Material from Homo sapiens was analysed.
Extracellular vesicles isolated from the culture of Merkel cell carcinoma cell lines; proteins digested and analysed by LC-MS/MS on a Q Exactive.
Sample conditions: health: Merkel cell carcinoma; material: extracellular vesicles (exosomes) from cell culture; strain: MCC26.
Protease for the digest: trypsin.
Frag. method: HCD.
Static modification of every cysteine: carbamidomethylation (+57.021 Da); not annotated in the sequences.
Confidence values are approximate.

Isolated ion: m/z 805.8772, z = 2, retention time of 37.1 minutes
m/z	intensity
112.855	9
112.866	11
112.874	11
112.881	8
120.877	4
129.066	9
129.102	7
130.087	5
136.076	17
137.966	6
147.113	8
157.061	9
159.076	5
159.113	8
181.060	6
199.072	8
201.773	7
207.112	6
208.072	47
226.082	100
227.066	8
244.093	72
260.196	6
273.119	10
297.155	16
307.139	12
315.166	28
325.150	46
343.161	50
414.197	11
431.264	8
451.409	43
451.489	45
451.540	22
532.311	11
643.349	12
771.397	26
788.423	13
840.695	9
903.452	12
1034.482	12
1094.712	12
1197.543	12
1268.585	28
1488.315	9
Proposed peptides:
1) [Acetyl]-NSVAYMDQQTGNLK - 99%
PTMs: acetylation on the N-terminus; Chemical formula: C67H107N19O25S; Theoretical neutral mass: 1609.7406 Da; Precursor error: -0.5 ppm; Taxon: Homo sapiens; Order taken from the database: G11-N12
Assigned peaks:
112.855	9	unassigned
112.866	11	unassigned
112.874	11	unassigned
112.881	8	unassigned
120.877	4	unassigned
129.066	9	a1
129.102	7	y1-18
130.087	5	y1-17
136.076	17	immonium Y
137.966	6	unassigned
147.113	8	y1
157.061	9	b1
159.076	5	int(TG)
159.113	8	unassigned
181.060	6	unassigned
199.072	8	unassigned
201.773	7	unassigned
207.112	6	unassigned
208.072	47	unassigned
226.082	100	b2-18
227.066	8	b2-17
244.093	72	b2
260.196	6	y2
273.119	10	int(TGN)
297.155	16	unassigned
307.139	12	unassigned
315.166	28	a3
325.150	46	b3-18
343.161	50	b3
414.197	11	b4
431.264	8	y4
451.409	43	unassigned
451.489	45	unassigned
451.540	22	unassigned
532.311	11	y5
643.349	12	y6-17
771.397	26	y7-17
788.423	13	y7
840.695	9	unassigned
903.452	12	y8
1034.482	12	y9
1094.712	12	unassigned
1197.543	12	y10
1268.585	28	y11
1488.315	9	unassigned